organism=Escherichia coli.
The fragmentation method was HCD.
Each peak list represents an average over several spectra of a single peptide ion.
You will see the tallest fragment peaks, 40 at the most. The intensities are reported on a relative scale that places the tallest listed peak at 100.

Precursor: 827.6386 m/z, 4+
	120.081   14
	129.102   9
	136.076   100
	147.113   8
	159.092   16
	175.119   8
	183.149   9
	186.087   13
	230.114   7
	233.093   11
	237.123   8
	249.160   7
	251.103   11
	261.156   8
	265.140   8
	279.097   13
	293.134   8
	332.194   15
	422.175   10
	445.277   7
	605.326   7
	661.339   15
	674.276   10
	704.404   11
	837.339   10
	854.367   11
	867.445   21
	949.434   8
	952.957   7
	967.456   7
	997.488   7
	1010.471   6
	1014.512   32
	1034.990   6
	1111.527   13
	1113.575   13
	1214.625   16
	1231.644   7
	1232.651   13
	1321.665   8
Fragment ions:
147.11  y1 +K
261.16  y2 +N
332.19  y3 +A
445.28  y4 +I
867.45  y8
1014.51  y9 +F
1113.58  y10 +V
1214.63  y11 +T
952.96  y17²⁺
279.10  b2 +YD
854.37  b7
967.46  b8 +L
129.10  y1-H2O
997.49  y9-NH3
674.28  b6-NH3
837.34  b7-NH3
949.43  b8-H2O
251.10  a2
186.09  internal AN
230.11  internal TQ
233.09  internal MT
120.08  imm. F
136.08  imm. Y
Hits:
* YDANNIYLATTYSETQNMTVFGNNHIANK | high
Molecular formula: C144H215N39O49S
Explained intensity: 69%
Stretches of unproven order: Y1-D2, A3-Y7, A9-Y12, S13-M18, G22-H25